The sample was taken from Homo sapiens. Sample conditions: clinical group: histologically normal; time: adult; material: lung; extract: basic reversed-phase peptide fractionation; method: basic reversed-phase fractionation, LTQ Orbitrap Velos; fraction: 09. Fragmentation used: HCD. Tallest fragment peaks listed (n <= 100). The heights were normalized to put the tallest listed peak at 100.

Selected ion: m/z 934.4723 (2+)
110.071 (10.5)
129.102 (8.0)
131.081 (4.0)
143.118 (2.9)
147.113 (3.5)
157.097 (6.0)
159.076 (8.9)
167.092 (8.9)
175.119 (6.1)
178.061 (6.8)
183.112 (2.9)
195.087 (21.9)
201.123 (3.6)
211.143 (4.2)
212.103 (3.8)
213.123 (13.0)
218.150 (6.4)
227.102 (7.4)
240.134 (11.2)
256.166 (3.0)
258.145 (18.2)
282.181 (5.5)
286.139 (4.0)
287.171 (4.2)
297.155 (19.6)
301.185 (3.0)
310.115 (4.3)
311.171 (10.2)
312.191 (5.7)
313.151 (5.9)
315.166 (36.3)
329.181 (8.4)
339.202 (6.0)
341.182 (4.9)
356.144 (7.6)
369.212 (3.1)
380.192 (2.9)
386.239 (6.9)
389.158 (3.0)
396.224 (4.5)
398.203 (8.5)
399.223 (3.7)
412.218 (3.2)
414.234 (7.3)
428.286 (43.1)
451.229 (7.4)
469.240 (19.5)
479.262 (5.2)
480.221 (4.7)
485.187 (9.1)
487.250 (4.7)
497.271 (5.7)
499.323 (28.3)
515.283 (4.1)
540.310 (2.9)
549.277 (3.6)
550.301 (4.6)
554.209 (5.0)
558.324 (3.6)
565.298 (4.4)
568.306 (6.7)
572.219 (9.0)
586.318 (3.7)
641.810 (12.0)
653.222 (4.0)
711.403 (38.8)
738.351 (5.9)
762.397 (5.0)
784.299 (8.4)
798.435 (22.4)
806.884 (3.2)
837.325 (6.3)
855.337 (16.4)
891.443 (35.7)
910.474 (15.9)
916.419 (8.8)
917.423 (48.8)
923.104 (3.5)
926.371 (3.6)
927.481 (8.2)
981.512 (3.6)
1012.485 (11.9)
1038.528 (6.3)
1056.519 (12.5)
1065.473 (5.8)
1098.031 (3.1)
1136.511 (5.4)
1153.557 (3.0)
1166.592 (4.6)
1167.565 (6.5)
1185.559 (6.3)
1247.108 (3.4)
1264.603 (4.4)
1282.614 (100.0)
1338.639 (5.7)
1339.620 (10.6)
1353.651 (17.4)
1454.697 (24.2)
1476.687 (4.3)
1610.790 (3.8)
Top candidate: SAVGVTAPEEESPDAPLAK
Confidence: firm
Modified residues: none
Calculated mass: 1866.9211 Da
Mass error: +4.8 ppm
Source protein: Tenascin-X (TNXB, P22105)
Species: Homo sapiens
Order not fixed by the main ion series: S1-A2, P13-D14, P16-L17
Assignments:
m/z 147.113: y1
m/z 218.150: y2
m/z 428.286: y4
m/z 499.323: y5
m/z 711.403: y7
m/z 798.435: y8
m/z 927.481: y9
m/z 1056.519: y10
m/z 1185.559: y11
m/z 1282.614: y12
m/z 641.810: y12^2+
m/z 1353.651: y13
m/z 1454.697: y14
m/z 1610.790: y16
m/z 159.076: b2
m/z 258.145: b3
m/z 315.166: b4
m/z 414.234: b5
m/z 515.283: b6
m/z 586.318: b7
m/z 129.102: y1-18
m/z 201.123: y2-17
m/z 1264.603: y12-18
m/z 240.134: b3-18
m/z 297.155: b4-18
m/z 396.224: b5-18
m/z 497.271: b6-18
m/z 568.306: b7-18
m/z 131.081: a2
m/z 287.171: a4
m/z 386.239: a5
m/z 558.324: a7
m/z 157.097: internal VG
m/z 211.143: internal PL
m/z 227.102: internal PE
m/z 256.166: internal VGV
m/z 282.181: internal APL
m/z 329.181: internal GVTA
m/z 356.144: internal PEE
m/z 369.212: internal VTAP
m/z 485.187: internal PEEE
m/z 565.298: internal PDAPLA
m/z 572.219: internal PEEES